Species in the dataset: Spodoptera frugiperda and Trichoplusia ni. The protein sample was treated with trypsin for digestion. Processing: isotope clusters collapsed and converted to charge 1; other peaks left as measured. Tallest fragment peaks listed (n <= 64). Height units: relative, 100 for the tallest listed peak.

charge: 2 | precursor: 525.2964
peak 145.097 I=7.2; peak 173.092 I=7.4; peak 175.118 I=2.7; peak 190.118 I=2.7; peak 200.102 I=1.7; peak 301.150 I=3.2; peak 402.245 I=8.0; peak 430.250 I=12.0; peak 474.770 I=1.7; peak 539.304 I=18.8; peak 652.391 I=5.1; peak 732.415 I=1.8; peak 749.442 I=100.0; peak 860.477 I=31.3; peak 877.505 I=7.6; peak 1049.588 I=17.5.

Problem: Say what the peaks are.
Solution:
* 749.442 = y7
* 860.477 = y8-NH3
* 539.304 = y5
* 1049.588 = prec
* 402.245 = y4
* 877.505 = y8
* 173.092 = b2
* 145.097 = a2
* 652.391 = y6
* 301.150 = b3
* 175.118 = y1
* 732.415 = y7-NH3
* 200.102 = int. AQ
* 474.770 = y9++

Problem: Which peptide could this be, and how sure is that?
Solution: TAQPLHGAVR 99%

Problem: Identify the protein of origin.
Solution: Rabankyrin-5 isoform X1 (LOC113502827, A0A7E5WJ48, Trichoplusia ni), residues 221 to 230.

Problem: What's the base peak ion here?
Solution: At m/z 749.442 the ion is y7, which denotes the last 7 residues (PLHGAVR), charge 1+.